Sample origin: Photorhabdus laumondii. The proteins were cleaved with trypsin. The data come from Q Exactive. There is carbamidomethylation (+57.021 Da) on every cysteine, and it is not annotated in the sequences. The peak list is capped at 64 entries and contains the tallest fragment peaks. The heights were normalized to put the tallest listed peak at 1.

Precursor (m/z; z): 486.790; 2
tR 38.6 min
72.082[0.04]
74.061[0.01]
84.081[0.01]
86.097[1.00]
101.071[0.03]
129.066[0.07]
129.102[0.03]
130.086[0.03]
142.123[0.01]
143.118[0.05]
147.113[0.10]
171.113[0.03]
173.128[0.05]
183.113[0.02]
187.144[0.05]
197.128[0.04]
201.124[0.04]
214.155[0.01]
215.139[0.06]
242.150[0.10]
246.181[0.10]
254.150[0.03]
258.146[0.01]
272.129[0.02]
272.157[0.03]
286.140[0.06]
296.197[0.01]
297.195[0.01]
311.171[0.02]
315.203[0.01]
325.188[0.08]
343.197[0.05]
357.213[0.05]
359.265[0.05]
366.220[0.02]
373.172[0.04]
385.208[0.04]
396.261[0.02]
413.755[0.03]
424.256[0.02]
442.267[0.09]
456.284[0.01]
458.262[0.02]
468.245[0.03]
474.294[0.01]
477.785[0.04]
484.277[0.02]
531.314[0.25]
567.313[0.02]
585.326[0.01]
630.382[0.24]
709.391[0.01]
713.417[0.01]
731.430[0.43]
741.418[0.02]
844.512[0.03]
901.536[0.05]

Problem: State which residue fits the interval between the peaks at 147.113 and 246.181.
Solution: The interval measures 99.068 and matches valine (V), residue mass 99.068.

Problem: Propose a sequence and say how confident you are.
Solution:
1) AGLTVGDIVK: 0.99

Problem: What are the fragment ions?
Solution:
86.097	Imm-L/I
731.430	y7
531.314	y5
630.382	y6
246.181	y2
242.150	b3
147.113	y1
442.267	b5
325.188	b4-H2O
129.066	b2
215.139	LT internal
286.140	GDI internal
343.197	b4
359.265	y3
187.144	LT-CO internal
173.128	TV-CO internal
143.118	GL-CO internal
357.213	y7-H2O^2
901.536	y9
385.208	VGDI internal
197.128	LT-H2O internal
201.124	TV internal
373.172	TVGD internal
477.785	precursor-H2O^2
72.082	Imm-V
129.102	y1-H2O
130.086	y1-NH3
254.150	GLT-H2O internal
171.113	GL internal
413.755	y8-H2O^2
844.512	y8
101.071	a2
272.157	GLT internal
272.129	VGD internal
424.256	b5-H2O
183.113	TV-H2O internal
366.220	y7^2
474.294	y4
214.155	a3
84.081	Imm-K-NH3
713.417	y7-H2O
74.061	Imm-T
709.391	b8-H2O
258.146	TVG internal
315.203	a4
456.284	y4-H2O

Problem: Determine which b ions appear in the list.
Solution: b2, b3, b4 and b5.

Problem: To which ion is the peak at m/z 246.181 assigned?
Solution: The signal at m/z 246.181 is annotated y2: the last 2 residues (VK), charge 1+.

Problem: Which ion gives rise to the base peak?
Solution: At m/z 86.097: Imm-L/I, corresponding to the immonium ion of leucine or isoleucine.

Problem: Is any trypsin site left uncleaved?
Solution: No site was missed.